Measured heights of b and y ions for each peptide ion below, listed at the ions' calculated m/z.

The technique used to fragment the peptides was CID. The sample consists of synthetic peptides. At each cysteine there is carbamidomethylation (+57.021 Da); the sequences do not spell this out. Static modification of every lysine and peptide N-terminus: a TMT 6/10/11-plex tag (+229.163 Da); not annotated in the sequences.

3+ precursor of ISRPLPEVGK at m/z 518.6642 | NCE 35
188.642 3 y(1)²⁺
266.686 1 y(3)²⁺
293.697 24 b(3)²⁺
342.224 8 b(4)²⁺
343.254 16 b(1)
376.276 19 y(1)
379.734 51 y(5)²⁺
398.766 36 b(5)²⁺
430.286 8 b(2)
433.297 86 y(2)
436.276 2 y(6)²⁺
447.292 13 b(6)²⁺
484.803 4 y(7)²⁺
511.813 82 b(7)²⁺
532.366 100 y(3)
561.348 18 b(8)²⁺
562.853 4 y(8)²⁺
586.387 13 b(3)
589.858 7 b(9)²⁺
606.369 46 y(9)²⁺
661.408 21 y(4)
683.440 2 b(4)
758.461 91 y(5)
796.524 7 b(5)
871.545 1 y(6)
968.598 15 y(7)
1022.620 4 b(7)
1121.688 2 b(8)

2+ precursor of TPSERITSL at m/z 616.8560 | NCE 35
219.134 2 y(2)
331.218 32 b(1)
400.727 20 b(5)²⁺
451.751 1 y(8)²⁺
457.269 2 b(6)²⁺
507.793 8 b(7)²⁺
515.303 8 b(3)
551.309 19 b(8)²⁺
589.367 21 y(5)
644.345 19 b(4)
718.409 2 y(6)
800.446 1 b(5)
805.441 3 y(7)
902.494 100 y(8)
1014.578 1 b(7)

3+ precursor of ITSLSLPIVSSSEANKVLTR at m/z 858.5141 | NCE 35
276.167 5 y(2)
343.254 30 b(1)
389.251 8 y(3)
423.292 6 y(5)²⁺
444.302 15 b(2)
480.314 8 y(6)²⁺
488.319 11 y(4)
515.832 35 y(7)²⁺
531.334 20 b(3)
580.353 3 y(8)²⁺
623.869 13 y(9)²⁺
644.418 33 b(4)
667.385 18 y(10)²⁺
710.901 30 y(11)²⁺
731.450 53 b(5)
760.436 23 y(12)²⁺
816.978 11 y(13)²⁺
844.534 100 b(6)
845.577 30 y(5)
865.504 58 y(14)²⁺
922.046 23 y(15)²⁺
941.587 9 b(7)
959.620 19 y(6)
965.562 80 y(16)²⁺
1022.104 13 y(17)²⁺
1030.657 23 y(7)
1043.612 30 b(16)²⁺
1054.671 29 b(8)
1065.620 41 y(18)²⁺
1093.146 34 b(17)²⁺
1116.144 96 y(19)²⁺
1149.688 29 b(18)²⁺
1153.739 19 b(9)
1159.700 10 y(8)
1200.212 37 b(19)²⁺
1240.771 5 b(10)
1246.732 18 y(9)
1327.803 1 b(11)
1333.764 22 y(10)
1414.835 3 b(12)
1420.796 42 y(11)
1519.864 13 y(12)
1543.878 9 b(13)
1632.948 1 y(13)
1728.958 3 b(15)
1730.001 38 y(14)
1843.085 3 y(15)

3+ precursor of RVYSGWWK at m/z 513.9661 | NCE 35
193.639 5 b(1)²⁺
243.174 2 b(2)²⁺
281.681 5 y(2)²⁺
324.705 5 b(3)²⁺
368.221 10 b(4)²⁺
374.721 3 y(3)²⁺
376.276 86 y(1)
386.271 5 b(1)
396.732 22 b(5)²⁺
403.232 2 y(4)²⁺
446.748 2 y(5)²⁺
489.772 47 b(6)²⁺
562.355 100 y(2)
577.813 1 y(7)²⁺
582.811 25 b(7)²⁺
648.403 2 b(3)
735.435 2 b(4)
748.434 8 y(3)
792.457 11 b(5)
805.456 7 y(4)
892.488 3 y(5)
978.536 12 b(6)
1055.551 2 y(6)
1154.620 1 y(7)
1164.615 2 b(7)

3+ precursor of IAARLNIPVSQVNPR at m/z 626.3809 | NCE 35
272.172 10 y(2)
321.218 8 b(4)²⁺
343.254 11 b(1)
377.760 2 b(5)²⁺
386.215 7 y(3)
414.291 7 b(2)
434.782 35 b(6)²⁺
448.751 10 y(8)²⁺
485.283 16 y(4)
491.324 23 b(7)²⁺
505.293 1 y(9)²⁺
539.850 13 b(8)²⁺
589.385 24 b(9)²⁺
613.342 6 y(5)
632.901 8 b(10)²⁺
641.430 7 b(4)
696.930 63 b(11)²⁺
700.374 33 y(6)
732.426 13 y(13)²⁺
746.464 40 b(12)²⁺
754.514 4 b(5)
767.944 52 y(14)²⁺
799.442 13 y(7)
803.486 95 b(13)²⁺
852.012 43 b(14)²⁺
868.557 6 b(6)
896.495 100 y(8)
981.641 12 b(7)
1009.579 6 y(9)
1123.622 4 y(10)
1177.762 2 b(9)
1236.706 6 y(11)
1264.794 2 b(10)

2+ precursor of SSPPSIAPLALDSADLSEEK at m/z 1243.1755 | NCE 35
376.276 10 y(1)
404.234 15 b(2)
505.318 13 y(2)
598.340 1 b(4)
634.361 4 y(3)
668.346 2 y(10)²⁺
685.372 20 b(5)
703.864 2 y(11)²⁺
721.393 16 y(4)
798.456 46 b(6)
808.933 2 y(13)²⁺
834.477 51 y(5)
844.451 2 y(14)²⁺
869.493 52 b(7)
944.509 1 y(16)²⁺
949.504 16 y(6)
966.546 4 b(8)
993.036 2 y(17)²⁺
1020.541 8 y(7)
1041.562 89 y(18)²⁺
1079.630 12 b(9)
1085.078 5 y(19)²⁺
1107.573 68 y(8)
1150.667 12 b(10)
1222.600 15 y(9)
1263.751 7 b(11)
1335.684 16 y(10)
1378.778 51 b(12)
1406.721 14 y(11)
1465.810 2 b(13)
1519.805 5 y(12)
1536.847 6 b(14)
1616.858 100 y(13)
1651.874 34 b(15)
1687.895 48 y(14)
1764.958 6 b(16)
1800.979 8 y(15)
1851.990 2 b(17)
1888.011 3 y(16)
1981.033 5 b(18)
1985.064 8 y(17)

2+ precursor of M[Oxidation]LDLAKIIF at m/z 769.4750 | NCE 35
377.206 5 b(1)
490.290 3 b(2)
573.852 28 b(6)²⁺
605.317 25 b(3)
630.393 68 b(7)²⁺
686.936 100 b(8)²⁺
718.401 4 b(4)
749.512 7 y(4)
789.438 3 b(5)
820.549 7 y(5)
933.633 51 y(6)
1048.660 9 y(7)
1161.745 10 y(8)

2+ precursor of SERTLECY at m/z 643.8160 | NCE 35
317.202 5 b(1)
342.112 20 y(2)
352.200 10 b(4)²⁺
408.742 14 b(5)²⁺
446.245 18 b(2)
471.154 2 y(3)
473.264 100 b(6)²⁺
485.719 1 y(7)²⁺
553.279 56 b(7)²⁺
584.238 1 y(4)
602.346 7 b(3)
685.286 4 y(5)
703.394 2 b(4)
816.478 6 b(5)
841.387 21 y(6)
945.520 15 b(6)
970.430 6 y(7)
1105.551 1 b(7)

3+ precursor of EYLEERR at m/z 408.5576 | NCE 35
166.114 34 y(2)²⁺
175.119 19 y(1)
230.635 100 y(3)²⁺
295.156 3 y(4)²⁺
331.220 20 y(2)
351.698 10 y(5)²⁺
359.213 13 b(1)
433.230 19 y(6)²⁺
460.263 3 y(3)
522.276 28 b(2)
525.277 20 b(6)²⁺
589.305 3 y(4)
635.360 13 b(3)
764.403 40 b(4)
893.445 13 b(5)

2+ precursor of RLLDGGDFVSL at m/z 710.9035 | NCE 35
219.134 2 y(2)
386.271 1 b(1)
421.258 2 b(6)²⁺
478.772 100 b(7)²⁺
552.306 42 b(8)²⁺
580.298 1 y(5)
601.840 38 b(9)²⁺
612.439 3 b(3)
645.356 30 b(10)²⁺
694.341 2 y(7)
727.466 29 b(4)
841.509 1 b(6)
956.536 8 b(7)
1103.605 10 b(8)
1202.673 9 b(9)